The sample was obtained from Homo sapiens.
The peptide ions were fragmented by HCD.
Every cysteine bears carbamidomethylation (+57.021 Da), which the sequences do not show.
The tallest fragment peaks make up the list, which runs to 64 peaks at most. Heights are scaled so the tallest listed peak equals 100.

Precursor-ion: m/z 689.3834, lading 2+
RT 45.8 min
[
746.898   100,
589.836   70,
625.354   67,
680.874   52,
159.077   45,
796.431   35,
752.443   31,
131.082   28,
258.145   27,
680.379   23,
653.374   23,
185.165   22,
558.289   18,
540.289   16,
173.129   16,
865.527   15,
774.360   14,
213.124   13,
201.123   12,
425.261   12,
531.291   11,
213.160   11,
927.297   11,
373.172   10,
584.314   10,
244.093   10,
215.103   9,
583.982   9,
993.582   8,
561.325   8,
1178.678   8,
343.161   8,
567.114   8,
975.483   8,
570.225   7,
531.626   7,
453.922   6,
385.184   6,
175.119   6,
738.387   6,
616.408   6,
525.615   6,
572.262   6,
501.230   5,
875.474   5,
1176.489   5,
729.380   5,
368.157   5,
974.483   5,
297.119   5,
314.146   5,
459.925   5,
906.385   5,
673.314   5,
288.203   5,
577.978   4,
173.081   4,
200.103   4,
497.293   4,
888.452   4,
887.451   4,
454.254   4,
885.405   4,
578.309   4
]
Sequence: QAGGAQIVIDHLR
P(correct): 0.99
Calculated mass: 1376.7524 Da; Precursor mass error: -0.1 ppm; Bonds covered: 12 of 12; Measured neutral mass: 1376.752 Da; Order not shown by the fragments: none
Fragment ions: y11 2+ (589.836), y12 2+ (625.354), precursor-NH3 2+ (680.874), y6 (752.443), precursor-H2O 2+ (680.379), y5 (653.374), internal IV-CO (185.165), y4 (540.289), y7 (865.527), y3 (425.261), internal IV (213.160), y8 (993.582), y10 2+ (561.325), b5 (385.184), y1 (175.119), b5-NH3 (368.157), b4-NH3 (297.119), b4 (314.146), y2 (288.203), b2 (200.103), y8 2+ (497.293)